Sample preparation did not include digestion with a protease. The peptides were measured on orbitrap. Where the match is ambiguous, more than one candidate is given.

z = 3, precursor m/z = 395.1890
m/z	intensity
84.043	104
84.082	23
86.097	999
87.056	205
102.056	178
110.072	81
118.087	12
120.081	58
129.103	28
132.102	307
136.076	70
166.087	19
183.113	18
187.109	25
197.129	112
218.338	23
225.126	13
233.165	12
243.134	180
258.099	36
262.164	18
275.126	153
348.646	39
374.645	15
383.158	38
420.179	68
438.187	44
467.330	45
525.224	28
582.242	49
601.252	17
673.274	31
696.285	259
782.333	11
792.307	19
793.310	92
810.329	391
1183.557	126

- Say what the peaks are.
  L/I immonium 86.10; b7 810.33; y1 132.10; b6 696.29; N immonium 87.06; y2-H2O 243.13; E immonium 102.06; b2 275.13; prec 1183.56; b7-NH3 793.31; H immonium 110.07; Y immonium 136.08; b3-H2O 420.18; b5 582.24; b3 438.19; b6++ 348.65; b4 525.22; a7 782.33

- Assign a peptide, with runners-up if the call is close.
  * HHYSGNNIEL	99%

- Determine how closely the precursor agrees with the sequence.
  The calculated m/z is 395.1879, so the error is +2.9 ppm.

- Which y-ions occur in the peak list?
  y1.